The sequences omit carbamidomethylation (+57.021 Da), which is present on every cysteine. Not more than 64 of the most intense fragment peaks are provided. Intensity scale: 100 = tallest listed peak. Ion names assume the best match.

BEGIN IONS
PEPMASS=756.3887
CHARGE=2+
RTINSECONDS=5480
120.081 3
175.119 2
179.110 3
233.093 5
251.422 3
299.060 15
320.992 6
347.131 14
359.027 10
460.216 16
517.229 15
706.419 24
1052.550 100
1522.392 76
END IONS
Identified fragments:
  175.119 y1 +R
  706.419 y6
  1052.550 y9 +SCV
  233.093 b2 +(+27.99)-GF
  347.131 b3 +N
  460.216 b4 +I
  120.081 immonium F
Proposed peptide: (+27.99)-GFNISCVGIVVYR (40%)
Precursor neutral mass: 1510.763 Da

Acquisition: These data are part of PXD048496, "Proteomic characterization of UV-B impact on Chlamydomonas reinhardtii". This sample is of Chlamydomonas reinhardtii origin. Sample conditions: material: cells, membrane-enriched pellet; treatment: control (UV-B blocked); time: 16 h; medium: High Salt Medium. Proteolysis: trypsin. Run on Q Exactive HF.